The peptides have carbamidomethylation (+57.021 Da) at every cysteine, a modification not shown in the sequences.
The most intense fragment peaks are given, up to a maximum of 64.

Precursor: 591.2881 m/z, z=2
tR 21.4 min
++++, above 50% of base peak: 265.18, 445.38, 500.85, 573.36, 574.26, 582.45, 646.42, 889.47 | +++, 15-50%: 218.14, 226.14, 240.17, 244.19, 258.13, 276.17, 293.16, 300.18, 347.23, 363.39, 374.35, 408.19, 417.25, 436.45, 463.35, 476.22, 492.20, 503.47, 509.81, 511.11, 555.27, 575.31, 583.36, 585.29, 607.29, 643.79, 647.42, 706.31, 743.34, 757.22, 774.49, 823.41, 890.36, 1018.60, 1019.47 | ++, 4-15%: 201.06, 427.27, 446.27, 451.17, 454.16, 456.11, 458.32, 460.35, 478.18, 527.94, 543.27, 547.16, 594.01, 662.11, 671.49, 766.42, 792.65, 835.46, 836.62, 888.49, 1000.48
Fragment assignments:
276.17  y(2)
347.23  y(3)
476.22  y(4)
575.31  y(5)
646.42  y(6)
774.49  y(7)
889.47  y(8)
445.38  y(8)^2
1018.60  y(9)
509.81  y(9)^2
293.16  b(2)
408.19  b(3)
607.29  b(5)
706.31  b(6)
835.46  b(7)
888.49  b(8)-H2O
265.18  a(2)
582.45  prec-H2O^2
647.42  y(6) 13C
890.36  y(8) 13C
Top candidate: YEDKAVEAEK
Assignment confidence: 99%
PTMs: none | Error: +0.4 ppm | Bonds covered: 8 of 9 | Precursor neutral mass: 1180.562 Da | Residues whose order the peaks leave open: E9-K10

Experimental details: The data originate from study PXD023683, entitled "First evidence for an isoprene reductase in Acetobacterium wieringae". Experimental condition: organism: enrichment culture (Acetobacterium wieringae and Comamonas sp.); material: cells; medium: H2/bicarbonate minimal medium; treatment: isoprene; time: 10 days. Digestion of the proteins employed trypsin. The instrument in this experiment was Orbitrap Fusion Lumos; ions were fragmented by HCD. Fragments were measured at unit resolution, so match them within 0.5 m/z.